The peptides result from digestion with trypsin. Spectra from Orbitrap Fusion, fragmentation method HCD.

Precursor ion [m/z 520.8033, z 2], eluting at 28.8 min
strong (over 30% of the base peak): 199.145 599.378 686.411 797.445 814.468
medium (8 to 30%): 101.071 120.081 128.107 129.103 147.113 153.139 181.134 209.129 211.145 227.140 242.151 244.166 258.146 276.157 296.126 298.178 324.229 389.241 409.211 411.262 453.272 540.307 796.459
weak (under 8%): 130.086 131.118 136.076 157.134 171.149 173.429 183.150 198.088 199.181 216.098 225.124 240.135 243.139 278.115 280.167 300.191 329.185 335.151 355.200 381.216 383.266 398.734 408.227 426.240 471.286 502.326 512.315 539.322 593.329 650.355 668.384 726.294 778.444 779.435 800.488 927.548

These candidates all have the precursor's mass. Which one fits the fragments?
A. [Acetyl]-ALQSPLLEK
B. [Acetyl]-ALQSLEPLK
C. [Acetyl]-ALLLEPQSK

Option A: [Acetyl]-ALQSPLLEK.

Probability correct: 85%
Explained peaks:
199.15 a2
686.41 y6
599.38 y5
797.45 y7-17
814.47 y7
389.24 y3
276.16 y2
298.18 internal SPL
796.46 y7-18
227.14 b2
209.13 b2-18
101.07 imm Q
147.11 y1
453.27 internal PLLE
211.15 internal PL
258.15 y2-18
242.15 internal LQ
411.26 internal SPLL
324.23 internal PLL
129.10 y1-18
398.73 y7-18(2+)
183.15 internal PL-28
927.55 y8
502.33 y4
355.20 b3
216.10 internal QS
300.19 y5(2+)
130.09 y1-17
426.24 internal LQSP
198.09 internal QS-18
329.19 internal LQS
280.17 internal SPL-18